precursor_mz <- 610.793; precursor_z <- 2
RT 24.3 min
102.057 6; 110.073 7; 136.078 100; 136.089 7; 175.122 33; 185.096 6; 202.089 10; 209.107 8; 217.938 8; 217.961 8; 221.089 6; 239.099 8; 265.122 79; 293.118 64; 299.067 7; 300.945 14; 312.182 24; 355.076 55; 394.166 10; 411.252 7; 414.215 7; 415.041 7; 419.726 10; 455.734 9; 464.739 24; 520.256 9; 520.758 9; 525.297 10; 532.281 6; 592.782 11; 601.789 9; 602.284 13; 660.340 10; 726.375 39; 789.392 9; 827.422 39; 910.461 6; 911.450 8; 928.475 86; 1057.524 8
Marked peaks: 175.12: y_1 +R | 312.18: y_2 +H | 411.25: y_3 +V | 525.30: y_4 +N | 726.38: y_6 +NS | 827.42: y_7 +T | 414.22: y_7^2+ | 928.48: y_8 +T | 464.74: y_8^2+ | 1057.52: y_9 +E | 293.12: b_2 +YE | 394.17: b_3 +T | 910.46: y_8-H2O | 911.45: y_8-NH3 | 455.73: y_8-H2O^2+ | 520.26: y_9-H2O^2+ | 265.12: a_2 | 601.79: precursor-H2O^2+ | 602.28: precursor-NH3^2+ | 102.06: Imm-E | 110.07: Imm-H | 136.08: Imm-Y | 520.76: y_9-H2O^2+ iso1
Leading candidate: YETTNSNVHR - confident, 99%
Theoretical neutral mass: 1219.5582 Da | Explained intensity: 76% | Bond coverage: 8 of 9 | Protein: Cysteine desulfurase (sufS, A0A1D2JWC2) | Termini: one end was not made by the enzyme | Order not shown by the fragments: N5-S6

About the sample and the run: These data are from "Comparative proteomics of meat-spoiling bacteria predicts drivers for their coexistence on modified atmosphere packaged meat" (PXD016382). Sample conditions: material: bacterial cells; medium: meat simulation medium; time: exponential growth phase. The protease here was trypsin. The spectra come from Q Exactive HF-X, and fragmentation was by HCD.